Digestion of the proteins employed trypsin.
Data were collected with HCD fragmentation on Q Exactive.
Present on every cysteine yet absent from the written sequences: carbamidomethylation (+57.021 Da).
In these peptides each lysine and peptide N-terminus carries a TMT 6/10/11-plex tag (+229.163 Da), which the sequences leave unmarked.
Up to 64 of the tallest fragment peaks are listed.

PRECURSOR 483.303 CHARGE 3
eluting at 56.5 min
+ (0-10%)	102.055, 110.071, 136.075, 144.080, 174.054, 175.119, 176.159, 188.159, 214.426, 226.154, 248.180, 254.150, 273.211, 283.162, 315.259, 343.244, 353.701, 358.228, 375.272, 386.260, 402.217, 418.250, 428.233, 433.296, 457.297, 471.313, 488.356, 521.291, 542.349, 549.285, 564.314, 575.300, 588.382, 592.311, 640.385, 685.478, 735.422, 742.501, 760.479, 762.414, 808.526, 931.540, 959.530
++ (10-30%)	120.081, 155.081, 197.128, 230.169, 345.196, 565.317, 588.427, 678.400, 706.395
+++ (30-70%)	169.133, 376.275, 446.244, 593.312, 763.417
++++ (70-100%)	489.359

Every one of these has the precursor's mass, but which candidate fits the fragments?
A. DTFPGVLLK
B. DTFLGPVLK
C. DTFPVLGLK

DTFLGPVLK (B).

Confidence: very strong, 99%
Fragment matches:
- y1, 376.275
- y2, 489.359
- y3, 588.427
- y4, 685.478
- y4²⁺, 343.244
- y5, 742.501
- b1, 345.196
- b2, 446.244
- b3, 593.312
- b4, 706.395
- b5, 763.417
- b7, 959.530
- b2-H2O, 428.233
- b3-H2O, 575.300
- a2, 418.250
- a3, 565.317
- a4, 678.400
- a5, 735.422
- a7, 931.540
- internal GP, 155.081
- internal PV-CO, 169.133
- internal PV, 197.128
- internal GPV, 254.150
- F immonium, 120.081
- whole tag, 230.169